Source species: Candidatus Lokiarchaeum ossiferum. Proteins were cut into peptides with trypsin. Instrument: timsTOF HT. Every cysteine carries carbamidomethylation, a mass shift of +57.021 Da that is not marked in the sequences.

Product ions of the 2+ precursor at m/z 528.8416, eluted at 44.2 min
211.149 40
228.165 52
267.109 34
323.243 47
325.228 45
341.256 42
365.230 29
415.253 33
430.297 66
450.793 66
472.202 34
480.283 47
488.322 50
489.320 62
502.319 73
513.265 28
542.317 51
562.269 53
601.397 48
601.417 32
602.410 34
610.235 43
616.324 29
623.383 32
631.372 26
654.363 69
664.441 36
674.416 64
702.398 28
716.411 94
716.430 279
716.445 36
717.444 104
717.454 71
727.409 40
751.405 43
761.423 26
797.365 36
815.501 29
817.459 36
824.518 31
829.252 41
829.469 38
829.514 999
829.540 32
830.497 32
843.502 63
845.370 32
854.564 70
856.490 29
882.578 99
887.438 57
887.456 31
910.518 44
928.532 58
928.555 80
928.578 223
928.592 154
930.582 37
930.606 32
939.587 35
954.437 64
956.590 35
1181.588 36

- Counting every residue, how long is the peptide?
  It has 9 residues.

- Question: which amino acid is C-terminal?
  Arginine, R.

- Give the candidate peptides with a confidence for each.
  KVIDLSILR
Estimated confidence: very high

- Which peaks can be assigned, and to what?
  323.243 = b3-H2O; 341.256 = b3; 415.253 = y7++; 488.322 = y4; 601.397 = y5; 716.430 = y6; 829.514 = y7; 882.578 = b8; 928.578 = y8

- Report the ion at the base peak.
  The ion y7 gives the peak at m/z 829.514; it corresponds to the last 7 residues (IDLSILR), charge 1+.

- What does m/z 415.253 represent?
  Ion y7++ is the peak at m/z 415.253: the last 7 residues (IDLSILR), charge 2+.

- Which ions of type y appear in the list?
  y4, y5, y6, y7 and y8.

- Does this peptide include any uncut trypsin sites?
  1 in total, after K1.